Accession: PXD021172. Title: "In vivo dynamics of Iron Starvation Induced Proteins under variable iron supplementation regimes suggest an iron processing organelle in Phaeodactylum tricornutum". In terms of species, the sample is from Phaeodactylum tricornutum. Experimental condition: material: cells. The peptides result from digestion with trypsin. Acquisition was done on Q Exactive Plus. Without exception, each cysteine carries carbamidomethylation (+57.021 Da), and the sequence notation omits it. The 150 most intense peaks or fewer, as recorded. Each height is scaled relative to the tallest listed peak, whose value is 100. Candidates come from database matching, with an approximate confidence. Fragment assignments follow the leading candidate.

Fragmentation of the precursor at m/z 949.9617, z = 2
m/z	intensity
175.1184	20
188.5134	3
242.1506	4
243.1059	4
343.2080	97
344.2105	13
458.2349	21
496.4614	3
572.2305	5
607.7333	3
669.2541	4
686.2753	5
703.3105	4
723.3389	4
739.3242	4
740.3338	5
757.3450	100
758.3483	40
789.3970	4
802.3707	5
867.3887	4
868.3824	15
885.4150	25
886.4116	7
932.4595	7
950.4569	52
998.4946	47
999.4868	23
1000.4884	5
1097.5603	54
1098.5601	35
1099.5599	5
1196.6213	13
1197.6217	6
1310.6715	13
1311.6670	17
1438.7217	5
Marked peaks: 175.12 is y(1); 242.15 is internal-LQ; 343.21 is y(3); 344.21 is y(3) 13C; 458.23 is y(4); 572.23 is b(6)-NH3; 686.28 is b(7)-NH3; 703.31 is b(7); 739.32 is y(7)-H2O; 740.33 is y(7)-NH3; 757.35 is y(7); 758.35 is y(7) 13C; 802.37 is b(8); 867.39 is y(8)-H2O; 868.38 is y(8)-NH3; 885.42 is y(8); 886.41 is y(8) 13C; 998.49 is y(9); 1097.56 is y(10); 1098.56 is y(10) 13C; 1099.56 is y(10) 13C2; 1196.62 is y(11); 1197.62 is y(11) 13C; 1310.67 is y(12); 1311.67 is y(12) 13C; 1438.72 is y(13)
Possible identities:
1. ATSSNQNVVLQPSDDPAR (near certain)
Modifications: none; Formula: C77H127N25O31; Intensity explained: 83%; Cleavages seen: 10 of 17; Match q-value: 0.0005; Protein: Uncharacterized protein (PTTT1_LOCUS45619, A0A8J9SH78); Order taken from the database: A1-N5, P12-D14, P16-A17